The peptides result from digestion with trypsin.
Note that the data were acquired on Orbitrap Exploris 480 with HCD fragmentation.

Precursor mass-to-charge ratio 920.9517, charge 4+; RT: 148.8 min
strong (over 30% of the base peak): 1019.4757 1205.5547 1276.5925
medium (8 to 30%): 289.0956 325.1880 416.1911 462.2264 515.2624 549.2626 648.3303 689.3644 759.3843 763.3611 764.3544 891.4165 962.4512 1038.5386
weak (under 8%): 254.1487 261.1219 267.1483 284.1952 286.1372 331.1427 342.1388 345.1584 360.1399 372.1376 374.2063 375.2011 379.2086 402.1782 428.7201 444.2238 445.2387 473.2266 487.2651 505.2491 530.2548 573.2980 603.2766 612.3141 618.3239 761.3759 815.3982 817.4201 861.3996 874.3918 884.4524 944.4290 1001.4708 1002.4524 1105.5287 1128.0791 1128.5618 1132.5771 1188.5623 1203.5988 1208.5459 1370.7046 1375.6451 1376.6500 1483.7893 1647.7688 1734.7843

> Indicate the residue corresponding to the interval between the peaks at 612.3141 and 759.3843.
The gap is 147.0702, which matches phenylalanine (F), residue mass 147.0684.

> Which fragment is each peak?
375.2011 is y3 +EAR; 462.2264 is y4 +S; 549.2626 is y5 +S; 648.3303 is y6 +V; 763.3611 is y7 +D; 891.4165 is y8 +Q; 962.4512 is y9 +A; 1019.4757 is y10 +G; 1205.5547 is y11 +W; 603.2766 is y11++; 1276.5925 is y12 +A; 1375.6451 is y13 +V; 1647.7688 is y16 +GSQ; 1734.7843 is y17 +S; 284.1952 is b3 +LAV; 444.2238 is b4 +C[Carbamidomethyl]; 515.2624 is b5 +A; 612.3141 is b6 +P; 759.3843 is b7 +F; 1132.5771 is b10 +PYL; 874.3918 is y8-NH3; 944.4290 is y9-H2O; 1001.4708 is y10-H2O; 1002.4524 is y10-NH3; 815.3982 is y16-H2O++; 487.2651 is a5; 261.1219 is int(PY); 289.0956 is int(QC[Carbamidomethyl]); 331.1427 is int(AVC[Carbamidomethyl]); 374.2063 is int(PYL); 402.1782 is int(AVC[Carbamidomethyl]A); 573.2980 is int(PYLAQ); 618.3239 is int(PFPYL); 689.3644 is int(PFPYLA); 1376.6500 is y13 13C

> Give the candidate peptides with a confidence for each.
LAVC[Carbamidomethyl]APFPYLAQC[Carbamidomethyl]QTLLSGSQVAWGAQDVSSEAR
Conf.: secure, 99%
Could also be: none

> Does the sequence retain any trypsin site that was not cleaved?
No.

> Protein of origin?
Triosephosphate isomerase (cbbJ2, Q1LPW5), residues 35 to 68.

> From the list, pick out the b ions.
b3, b4, b5, b6, b7 and b10.

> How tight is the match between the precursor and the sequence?
The deviation from the calculated m/z of 920.9514 is +0.4 ppm.